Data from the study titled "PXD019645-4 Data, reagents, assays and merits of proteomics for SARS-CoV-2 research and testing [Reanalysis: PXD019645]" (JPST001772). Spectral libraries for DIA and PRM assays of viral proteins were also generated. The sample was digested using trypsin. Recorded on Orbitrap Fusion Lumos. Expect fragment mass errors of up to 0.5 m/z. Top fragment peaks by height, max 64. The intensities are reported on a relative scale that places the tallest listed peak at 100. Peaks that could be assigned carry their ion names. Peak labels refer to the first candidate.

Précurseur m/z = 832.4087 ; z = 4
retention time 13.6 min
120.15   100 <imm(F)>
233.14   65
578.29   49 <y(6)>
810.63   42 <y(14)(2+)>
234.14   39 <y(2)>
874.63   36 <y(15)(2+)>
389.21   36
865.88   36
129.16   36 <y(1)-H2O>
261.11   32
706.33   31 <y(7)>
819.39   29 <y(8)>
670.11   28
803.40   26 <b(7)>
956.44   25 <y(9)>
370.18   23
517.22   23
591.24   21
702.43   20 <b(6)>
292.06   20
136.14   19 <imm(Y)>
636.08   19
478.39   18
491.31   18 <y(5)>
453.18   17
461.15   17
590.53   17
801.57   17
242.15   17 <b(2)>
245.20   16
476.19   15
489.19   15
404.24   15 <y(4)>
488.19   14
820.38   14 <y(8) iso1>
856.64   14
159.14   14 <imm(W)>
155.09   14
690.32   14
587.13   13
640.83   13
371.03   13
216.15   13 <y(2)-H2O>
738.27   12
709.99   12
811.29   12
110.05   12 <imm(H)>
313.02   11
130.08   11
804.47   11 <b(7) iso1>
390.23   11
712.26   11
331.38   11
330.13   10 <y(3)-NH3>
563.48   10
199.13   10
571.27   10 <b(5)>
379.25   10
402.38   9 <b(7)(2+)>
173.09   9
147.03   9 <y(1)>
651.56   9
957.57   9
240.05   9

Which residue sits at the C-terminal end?
Lysine, symbol K.

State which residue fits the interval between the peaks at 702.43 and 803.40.
Peak-to-peak difference 100.97; matches threonine (T), residue mass 101.05.

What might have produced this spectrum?
1. LKESLMTPGSGAFPYQSDFWQHLQSSGLSK - firm, 99%